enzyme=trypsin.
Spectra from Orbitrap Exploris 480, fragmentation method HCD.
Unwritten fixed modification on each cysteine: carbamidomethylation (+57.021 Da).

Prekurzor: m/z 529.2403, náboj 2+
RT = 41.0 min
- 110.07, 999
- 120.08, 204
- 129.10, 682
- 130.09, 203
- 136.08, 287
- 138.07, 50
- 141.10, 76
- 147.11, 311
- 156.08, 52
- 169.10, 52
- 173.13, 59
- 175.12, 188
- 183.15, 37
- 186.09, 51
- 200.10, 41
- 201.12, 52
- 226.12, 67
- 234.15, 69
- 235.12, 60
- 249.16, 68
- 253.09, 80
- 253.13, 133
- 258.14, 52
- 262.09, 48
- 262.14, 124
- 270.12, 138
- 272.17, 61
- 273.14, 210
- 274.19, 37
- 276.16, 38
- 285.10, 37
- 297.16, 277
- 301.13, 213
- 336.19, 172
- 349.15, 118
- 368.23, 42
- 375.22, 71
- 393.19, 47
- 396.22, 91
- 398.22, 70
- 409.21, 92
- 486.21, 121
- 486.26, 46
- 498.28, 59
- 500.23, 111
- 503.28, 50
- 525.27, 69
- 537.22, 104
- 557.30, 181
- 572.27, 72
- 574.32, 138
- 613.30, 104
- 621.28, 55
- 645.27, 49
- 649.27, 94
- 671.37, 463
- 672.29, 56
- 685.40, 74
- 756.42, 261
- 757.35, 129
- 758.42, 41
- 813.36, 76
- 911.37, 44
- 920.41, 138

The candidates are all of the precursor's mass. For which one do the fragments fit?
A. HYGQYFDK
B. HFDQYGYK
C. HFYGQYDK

Answer: A
Ion matches (b and y): 10 for A, 3 for B and 4 for C.

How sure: 99%
Fragment assignments: 147.11 [y(1) +K], 262.14 [y(2) +D], 409.21 [y(3) +F], 572.27 [y(4) +Y], 757.35 [y(6) +GQ], 920.41 [y(7) +Y], 301.13 [b(2) +HY], 486.21 [b(4) +GQ], 649.27 [b(5) +Y], 911.37 [b(7) +FD], 129.10 [y(1)-H2O], 130.09 [y(1)-NH3], 273.14 [a(2)], 621.28 [a(5)], 349.15 [int. YGQ], 110.07 [imm(H)], 120.08 [imm(F)], 136.08 [imm(Y)]